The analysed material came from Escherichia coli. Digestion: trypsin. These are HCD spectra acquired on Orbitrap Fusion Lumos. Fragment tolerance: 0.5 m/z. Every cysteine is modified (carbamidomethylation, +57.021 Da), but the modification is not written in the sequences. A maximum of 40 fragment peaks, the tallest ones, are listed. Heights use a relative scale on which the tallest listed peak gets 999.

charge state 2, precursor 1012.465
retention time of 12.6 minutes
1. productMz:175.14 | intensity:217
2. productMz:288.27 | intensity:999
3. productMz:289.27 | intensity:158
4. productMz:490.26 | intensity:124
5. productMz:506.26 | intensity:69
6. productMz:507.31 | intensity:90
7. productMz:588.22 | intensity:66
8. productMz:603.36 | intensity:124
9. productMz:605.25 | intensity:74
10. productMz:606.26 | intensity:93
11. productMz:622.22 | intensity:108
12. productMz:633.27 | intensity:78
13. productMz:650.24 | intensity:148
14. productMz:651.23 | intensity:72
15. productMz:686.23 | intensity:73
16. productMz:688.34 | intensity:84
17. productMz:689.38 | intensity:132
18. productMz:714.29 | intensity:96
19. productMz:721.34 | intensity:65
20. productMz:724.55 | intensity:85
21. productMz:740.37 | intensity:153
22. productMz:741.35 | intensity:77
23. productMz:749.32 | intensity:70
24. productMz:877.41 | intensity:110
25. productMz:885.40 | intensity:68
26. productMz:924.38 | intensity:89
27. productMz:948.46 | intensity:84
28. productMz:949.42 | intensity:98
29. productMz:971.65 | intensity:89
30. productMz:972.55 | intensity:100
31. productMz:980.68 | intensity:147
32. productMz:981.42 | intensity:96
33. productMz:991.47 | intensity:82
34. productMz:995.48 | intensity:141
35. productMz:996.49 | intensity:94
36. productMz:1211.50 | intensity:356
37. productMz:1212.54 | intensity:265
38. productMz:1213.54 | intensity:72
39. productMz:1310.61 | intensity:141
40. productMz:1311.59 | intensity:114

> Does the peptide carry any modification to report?
Yes, it has oxidation on M3.

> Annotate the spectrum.
175.14 y1 +R; 288.27 y2 +I; 490.26 y4 +SD; 603.36 y5 +L; 740.37 y6 +H; 877.41 y7 +H; 991.47 y8 +N; 1211.50 y10 +GY; 606.26 y10(2+); 1310.61 y11 +V; 724.55 y12(2+) +H; 714.29 b6; 686.23 a6; 741.35 y6 M+1; 1212.54 y10 M+1; 1311.59 y11 M+1

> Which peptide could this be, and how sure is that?
SNM(ox)NNHVGYNHHLSDIR (very strong)

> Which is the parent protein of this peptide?
Putative aminohydrolase SsnA (ssnA, Q46812), residues 289 to 305.

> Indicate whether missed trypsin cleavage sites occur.
Zero missed sites.

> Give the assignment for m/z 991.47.
m/z 991.47 is labelled y8, which refers to the last 8 residues (NHHLSDIR), charge 1+.

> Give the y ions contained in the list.
y1, y2, y4, y5, y6, y7, y8, y10, y11 and y12.